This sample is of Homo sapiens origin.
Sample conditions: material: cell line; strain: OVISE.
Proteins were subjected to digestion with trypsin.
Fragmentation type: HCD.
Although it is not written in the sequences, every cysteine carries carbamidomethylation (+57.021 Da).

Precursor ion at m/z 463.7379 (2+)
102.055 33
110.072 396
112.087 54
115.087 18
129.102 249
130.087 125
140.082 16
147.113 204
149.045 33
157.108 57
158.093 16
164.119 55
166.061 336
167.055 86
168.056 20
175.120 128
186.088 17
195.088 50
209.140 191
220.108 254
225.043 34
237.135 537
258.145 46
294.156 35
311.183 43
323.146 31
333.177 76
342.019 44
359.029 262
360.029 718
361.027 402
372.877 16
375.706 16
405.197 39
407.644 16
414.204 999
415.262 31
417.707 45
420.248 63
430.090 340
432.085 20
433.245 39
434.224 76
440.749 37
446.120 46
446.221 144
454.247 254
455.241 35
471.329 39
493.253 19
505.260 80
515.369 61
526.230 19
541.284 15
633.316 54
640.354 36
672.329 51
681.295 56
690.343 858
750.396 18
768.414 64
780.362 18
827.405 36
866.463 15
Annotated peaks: y1 +K at 147.113; y3 +GE at 333.177; y4 +T at 434.224; y5 +A at 505.260; y6 +Q at 633.316; y7 +G at 690.343; y8 +H at 827.405; y8 2+ at 414.204; b2 +VH at 237.135; b3 +G at 294.156; b5 +QA at 493.253; b8 +TGE at 780.362; y1-H2O at 129.102; y1-NH3 at 130.087; y2-H2O at 258.145; y7-H2O at 672.329; y8-H2O 2+ at 405.197; a2 at 209.140; int GQ-CO at 158.093; int GQ at 186.088; int HG at 195.088; int HGQ at 323.146; imm(E) at 102.055; imm(H) at 110.072
Call: VHGQATGEK - 99%
Mods: none
Elemental formula: C38H63N13O14
Precursor error: -0.5 ppm
Explained intensity: 52%